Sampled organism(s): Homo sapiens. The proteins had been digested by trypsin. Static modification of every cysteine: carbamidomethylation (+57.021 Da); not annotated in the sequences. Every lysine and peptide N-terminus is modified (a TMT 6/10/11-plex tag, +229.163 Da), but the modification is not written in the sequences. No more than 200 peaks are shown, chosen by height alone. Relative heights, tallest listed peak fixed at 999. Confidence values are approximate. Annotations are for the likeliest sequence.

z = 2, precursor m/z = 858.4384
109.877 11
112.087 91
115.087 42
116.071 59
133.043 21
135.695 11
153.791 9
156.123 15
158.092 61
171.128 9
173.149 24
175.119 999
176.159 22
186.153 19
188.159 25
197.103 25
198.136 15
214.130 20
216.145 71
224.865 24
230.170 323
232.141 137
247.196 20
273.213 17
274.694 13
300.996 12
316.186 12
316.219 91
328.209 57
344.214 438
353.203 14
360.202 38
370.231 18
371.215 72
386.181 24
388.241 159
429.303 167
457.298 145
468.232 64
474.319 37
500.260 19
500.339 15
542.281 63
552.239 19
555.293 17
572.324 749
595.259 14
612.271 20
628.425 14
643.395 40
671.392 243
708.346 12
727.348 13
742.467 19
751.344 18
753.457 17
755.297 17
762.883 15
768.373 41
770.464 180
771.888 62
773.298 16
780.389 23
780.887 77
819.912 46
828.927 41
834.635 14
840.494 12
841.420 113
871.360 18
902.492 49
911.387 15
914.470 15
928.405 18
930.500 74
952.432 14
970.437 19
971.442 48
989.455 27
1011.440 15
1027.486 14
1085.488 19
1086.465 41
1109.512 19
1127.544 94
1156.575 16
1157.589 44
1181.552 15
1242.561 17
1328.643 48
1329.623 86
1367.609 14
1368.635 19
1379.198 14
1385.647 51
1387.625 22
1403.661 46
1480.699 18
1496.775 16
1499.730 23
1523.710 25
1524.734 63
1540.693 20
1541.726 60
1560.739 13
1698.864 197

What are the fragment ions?
175.119 (y(1)), 388.241 (y(3)), 344.214 (b(1)), 457.298 (b(2)), 572.324 (b(3)), 671.392 (b(4)), 770.464 (b(5)), 930.500 (b(6)), 1156.575 (b(8)), 1328.643 (b(10)), 1385.647 (b(11)), 158.092 (y(1)-NH3), 370.231 (y(3)-H2O), 371.215 (y(3)-NH3), 542.281 (y(5)-H2O), 768.373 (y(7)-H2O), 928.405 (y(8)-H2O), 1027.486 (y(9)-H2O), 1127.544 (y(10)-NH3), 1242.561 (y(11)-NH3), 555.293 (b(3)-NH3), 1368.635 (b(11)-NH3), 1524.734 (b(12)-NH3), 762.883 (b(12)-NH3++), 316.219 (a(1)), 429.303 (a(2)), 643.395 (a(4)), 742.467 (a(5)), 902.492 (a(6)), 214.130 (int GR), 386.181 (int GDGR), 612.271 (int PEGDGR), 112.087 (immonium R-NH3), 133.043 (immonium C(cam)), 230.170 (intact tag)

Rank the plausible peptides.
NIDVVCPEGDGRR
Probability: 99%

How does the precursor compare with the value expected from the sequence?
The expected m/z is 858.4385, making the error -0.1 ppm.

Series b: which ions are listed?
b1, b2, b3, b4, b5, b6, b8, b10 and b11.